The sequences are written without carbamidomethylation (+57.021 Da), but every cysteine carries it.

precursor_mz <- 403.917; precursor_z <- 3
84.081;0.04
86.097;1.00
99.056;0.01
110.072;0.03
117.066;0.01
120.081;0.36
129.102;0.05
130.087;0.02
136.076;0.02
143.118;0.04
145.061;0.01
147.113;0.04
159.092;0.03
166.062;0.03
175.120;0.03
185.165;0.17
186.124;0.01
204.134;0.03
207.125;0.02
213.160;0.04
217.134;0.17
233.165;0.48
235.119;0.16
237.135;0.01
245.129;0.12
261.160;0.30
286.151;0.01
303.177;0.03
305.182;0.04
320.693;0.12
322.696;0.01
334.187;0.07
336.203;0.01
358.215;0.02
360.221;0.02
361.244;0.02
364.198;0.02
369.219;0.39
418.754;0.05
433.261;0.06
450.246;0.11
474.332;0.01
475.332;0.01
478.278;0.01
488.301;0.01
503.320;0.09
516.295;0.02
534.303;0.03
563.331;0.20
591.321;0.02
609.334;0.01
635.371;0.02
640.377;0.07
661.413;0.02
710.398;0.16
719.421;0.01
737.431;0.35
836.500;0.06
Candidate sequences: {"IFIVPHVVTGK": 0.99}
Mods: none
Theoretical neutral mass: 1208.7281 Da
Explained intensity: 78%
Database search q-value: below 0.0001
Protein: Uncharacterized protein (GPY51_07935, A0A6L9JPZ0)
Residues: 97-107
Taxon: Photorhabdus laumondii
Precursor neutral mass: 1208.729 Da
Order not shown by the fragments: I1-F2
Fragment assignments: 84.081 -> K-NH3 immonium, 86.097 -> L/I immonium, 110.072 -> H immonium, 120.081 -> F immonium, 129.102 -> y1-H2O, 130.087 -> y1-NH3, 147.113 -> y1, 185.165 -> internal-IV-CO, 186.124 -> y2-H2O, 204.134 -> y2, 207.125 -> internal-PH-CO, 213.160 -> internal-IV, 233.165 -> a2, 235.119 -> internal-PH, 237.135 -> internal-HV, 261.160 -> b2, 305.182 -> y3, 320.693 -> y6(2+), 334.187 -> internal-VPH, 336.203 -> internal-HVV, 369.219 -> y7(2+), 418.754 -> y8(2+), 433.261 -> internal-VPHV, 503.320 -> y5, 534.303 -> internal-PHVVT, 591.321 -> internal-PHVVTG, 640.377 -> y6, 719.421 -> y7-H2O, 737.431 -> y7, 836.500 -> y8

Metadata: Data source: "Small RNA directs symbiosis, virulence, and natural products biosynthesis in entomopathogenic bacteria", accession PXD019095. This sample is of Photorhabdus laumondii origin. The enzyme used for digestion was trypsin. The instrument was Q Exactive.